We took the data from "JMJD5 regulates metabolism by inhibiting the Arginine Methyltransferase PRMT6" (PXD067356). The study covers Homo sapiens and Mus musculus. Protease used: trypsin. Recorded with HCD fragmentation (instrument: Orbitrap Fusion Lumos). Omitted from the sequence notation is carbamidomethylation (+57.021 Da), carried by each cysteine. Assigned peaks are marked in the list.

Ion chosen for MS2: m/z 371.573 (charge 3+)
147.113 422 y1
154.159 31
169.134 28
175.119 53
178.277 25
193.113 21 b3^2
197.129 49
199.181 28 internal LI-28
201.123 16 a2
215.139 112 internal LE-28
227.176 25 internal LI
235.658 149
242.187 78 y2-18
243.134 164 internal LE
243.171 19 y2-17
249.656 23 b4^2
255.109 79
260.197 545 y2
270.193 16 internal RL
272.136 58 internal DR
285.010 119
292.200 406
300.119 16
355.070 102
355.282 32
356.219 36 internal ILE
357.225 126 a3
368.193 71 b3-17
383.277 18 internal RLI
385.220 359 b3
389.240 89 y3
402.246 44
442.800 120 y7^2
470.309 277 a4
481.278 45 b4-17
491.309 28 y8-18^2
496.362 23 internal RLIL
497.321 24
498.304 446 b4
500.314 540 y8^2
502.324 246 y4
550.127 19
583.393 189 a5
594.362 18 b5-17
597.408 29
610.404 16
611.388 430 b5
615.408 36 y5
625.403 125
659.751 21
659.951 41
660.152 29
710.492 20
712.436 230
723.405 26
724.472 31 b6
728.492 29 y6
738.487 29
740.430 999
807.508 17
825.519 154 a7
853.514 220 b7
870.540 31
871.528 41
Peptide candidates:
1. IDRLILELK (99%)
Modifications: none
Share of listed intensity explained: 64%
Bond coverage: 8 of 8
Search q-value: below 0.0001
Neutral mass: 1111.697 Da
Residues the ladder does not order: none